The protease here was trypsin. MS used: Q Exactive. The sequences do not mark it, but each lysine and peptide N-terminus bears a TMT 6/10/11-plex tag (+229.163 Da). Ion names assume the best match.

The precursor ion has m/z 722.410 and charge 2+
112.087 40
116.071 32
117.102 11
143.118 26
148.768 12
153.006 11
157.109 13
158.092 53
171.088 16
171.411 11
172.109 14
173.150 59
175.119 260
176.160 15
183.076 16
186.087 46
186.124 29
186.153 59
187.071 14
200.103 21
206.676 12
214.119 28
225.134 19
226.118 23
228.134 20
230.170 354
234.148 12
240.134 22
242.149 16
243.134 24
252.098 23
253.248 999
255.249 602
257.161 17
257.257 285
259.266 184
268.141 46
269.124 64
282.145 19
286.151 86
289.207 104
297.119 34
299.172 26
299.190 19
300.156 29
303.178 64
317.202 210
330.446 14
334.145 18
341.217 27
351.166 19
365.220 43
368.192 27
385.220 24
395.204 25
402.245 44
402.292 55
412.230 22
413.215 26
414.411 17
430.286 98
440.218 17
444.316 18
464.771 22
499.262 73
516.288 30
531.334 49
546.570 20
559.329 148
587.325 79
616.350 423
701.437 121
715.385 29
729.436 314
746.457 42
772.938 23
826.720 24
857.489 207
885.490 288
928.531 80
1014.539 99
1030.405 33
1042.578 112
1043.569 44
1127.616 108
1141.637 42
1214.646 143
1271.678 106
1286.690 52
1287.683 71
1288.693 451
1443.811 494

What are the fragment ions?
- 112.087: immonium R-NH3
- 157.109: y1-H2O
- 158.092: y1-NH3
- 175.119: y1
- 230.170: tag ion
- 282.145: LEG-H2O internal
- 286.151: y2-NH3
- 289.207: a1
- 299.172: GLQ internal
- 300.156: LEG internal
- 303.178: y2
- 317.202: b1
- 385.220: y3-NH3
- 402.245: y3
- 402.292: a2
- 413.215: QANV internal
- 430.286: b2
- 499.262: y4-NH3
- 516.288: y4
- 531.334: a3
- 559.329: b3
- 587.325: y5
- 616.350: b4
- 701.437: a5
- 715.385: y6
- 729.436: b5
- 857.489: b6
- 885.490: y8
- 928.531: b7
- 1014.539: y9
- 1042.578: b8
- 1127.616: y10
- 1141.637: b9
- 1443.811: parent

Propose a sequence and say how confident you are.
  SLEGLQANVQR, 99%

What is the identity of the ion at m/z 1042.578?
m/z 1042.578 represents b8, namely the first 8 residues (SLEGLQAN), charge 1+.

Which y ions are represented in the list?
y1, y2, y3, y4, y5, y6, y8, y9 and y10.

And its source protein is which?
60S ribosomal protein L13 (KIW84_060211, A0A9D4VZG3, Pisum sativum), residues 105 to 115 (other genes whose proteins hold it: 2).